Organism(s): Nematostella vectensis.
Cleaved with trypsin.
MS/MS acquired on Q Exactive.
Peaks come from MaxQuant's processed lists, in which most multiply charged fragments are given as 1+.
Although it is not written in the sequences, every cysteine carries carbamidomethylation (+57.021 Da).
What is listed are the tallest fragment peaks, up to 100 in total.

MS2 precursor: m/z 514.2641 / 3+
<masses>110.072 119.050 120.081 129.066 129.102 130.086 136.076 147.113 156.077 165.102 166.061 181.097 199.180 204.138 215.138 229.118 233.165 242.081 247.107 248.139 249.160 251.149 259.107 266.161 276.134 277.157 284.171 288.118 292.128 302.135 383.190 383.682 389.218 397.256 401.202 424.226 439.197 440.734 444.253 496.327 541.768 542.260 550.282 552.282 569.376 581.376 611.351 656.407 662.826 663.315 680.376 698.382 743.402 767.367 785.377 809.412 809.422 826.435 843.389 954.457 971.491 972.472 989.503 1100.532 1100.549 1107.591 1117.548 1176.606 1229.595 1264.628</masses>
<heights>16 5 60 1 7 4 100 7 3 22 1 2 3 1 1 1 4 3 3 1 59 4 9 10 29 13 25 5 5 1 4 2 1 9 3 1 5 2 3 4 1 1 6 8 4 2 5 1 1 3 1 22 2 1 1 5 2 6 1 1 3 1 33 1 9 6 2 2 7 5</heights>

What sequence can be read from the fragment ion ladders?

The precursor is at m/z 514.2641, its charge is 3+, and its neutral mass is 1539.770 Da.

y series, C-terminal end first, starting from the mass of water plus a proton (19.018):
y1 147.113: +128.095 = K
y2 284.171: +137.058 = H
y3 397.256: +113.085 = L/I
y4 496.327: +99.071 = V
y5 611.351: +115.024 = D
y6 698.382: +87.031 = S
y7 826.435: +128.053 = Q
y8 989.503: +163.068 = Y
y9 1117.548: +128.045 = Q
y10 1264.628: +147.080 = F
From the last y ion up to MH+: 276.15 = possibly L/I + Y

The b ladder begins at 1.007 (a proton) and is read from the N-terminus:
b2 277.157: +276.150 = possibly L/I + Y
b3 424.226: +147.069 = F
b4 552.282: +128.056 = Q

These steps get as far as <276.150>FQYQSDVLHK, leaving the gaps open. L is written for L/I.

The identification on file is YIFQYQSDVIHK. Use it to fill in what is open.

276.150 Da is YI, whose residues add up to 276.147.
The peptide's calculated mass is 1539.772 Da.

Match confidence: 0.99
Fragment annotation: 147.113 y1, 284.171 y2, 397.256 y3, 496.327 y4, 611.351 y5, 698.382 y6, 826.435 y7, 989.503 y8, 1117.548 y9, 1264.628 y10, 277.157 b2, 424.226 b3, 552.282 b4, 129.102 y1-H2O, 130.086 y1-NH3, 266.161 y2-H2O, 680.376 y6-H2O, 809.412 y7-NH3, 971.491 y8-H2O, 972.472 y8-NH3, 1100.532 y9-NH3, 550.282 y9-H2O²⁺, 249.160 a2, 248.139 int. FQ-CO, 251.149 int. IH, 276.134 int. FQ, 292.128 int. QY, 302.135 int. SDV, 389.218 int. IFQ, 439.197 int. FQY, 110.072 imm H, 120.081 imm F, 136.076 imm Y